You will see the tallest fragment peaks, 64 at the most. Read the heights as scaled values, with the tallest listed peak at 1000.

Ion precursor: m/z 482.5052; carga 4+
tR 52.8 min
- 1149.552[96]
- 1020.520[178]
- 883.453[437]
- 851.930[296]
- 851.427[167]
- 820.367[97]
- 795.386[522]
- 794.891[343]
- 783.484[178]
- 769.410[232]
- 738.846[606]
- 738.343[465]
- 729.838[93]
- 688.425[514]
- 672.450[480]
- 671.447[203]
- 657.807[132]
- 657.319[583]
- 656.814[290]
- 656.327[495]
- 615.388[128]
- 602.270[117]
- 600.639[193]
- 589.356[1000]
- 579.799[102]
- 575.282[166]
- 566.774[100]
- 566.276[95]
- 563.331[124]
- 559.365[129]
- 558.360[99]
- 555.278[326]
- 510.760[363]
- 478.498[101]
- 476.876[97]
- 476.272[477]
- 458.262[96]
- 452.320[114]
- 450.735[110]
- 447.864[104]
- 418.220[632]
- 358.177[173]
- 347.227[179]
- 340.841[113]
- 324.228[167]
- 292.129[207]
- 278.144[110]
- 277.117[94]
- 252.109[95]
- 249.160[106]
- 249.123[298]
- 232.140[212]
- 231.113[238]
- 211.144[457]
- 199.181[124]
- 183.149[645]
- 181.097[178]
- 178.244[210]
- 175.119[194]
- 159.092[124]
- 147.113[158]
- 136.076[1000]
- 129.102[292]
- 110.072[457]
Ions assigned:
110.072 imm(H)
136.076 imm(Y)
159.092 imm(W)
175.119 y1
183.149 int PL-CO
211.144 int PL
232.140 y2
252.109 int HN
278.144 y4++
324.228 int PLL
340.841 y8+++
418.220 y3
452.320 b4
510.760 y8++
555.278 y4
566.276 y9-H2O++
566.774 y9-NH3++
575.282 y9++
579.799 b9++
615.388 b5
656.327 y5
656.814 y10++
729.838 y11-NH3++
738.343 y11++
738.846 y11++ 13C
769.410 y6
794.891 y12++
795.386 y12++ 13C
851.427 y13++
851.930 y13++ 13C
883.453 y7
1020.520 y8
1149.552 y9
Best match: KPLLYYEHNITHWGR
ID confidence: 0.99
PTMs: none; Molecular formula: C91H131N25O22; Error: +0.9 ppm; Intensity explained: 58%; Bond coverage: 13 of 14; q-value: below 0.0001; Taxon: Moorella thermoacetica; Precursor neutral mass: 1925.992 Da; Order taken from the database: K1-P2
Another precursor seems to contribute: EFVLETVK [z=2] - y1 147.113, b2 277.117, y3 347.227, y4 476.272, y5 589.356, y6 688.425

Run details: The sample was sourced from Moorella thermoacetica ATCC 39073. The sample: strain: ATCC 39073. Digestion was done with trypsin. Which instrument and fragmentation? Orbitrap Fusion Lumos and HCD.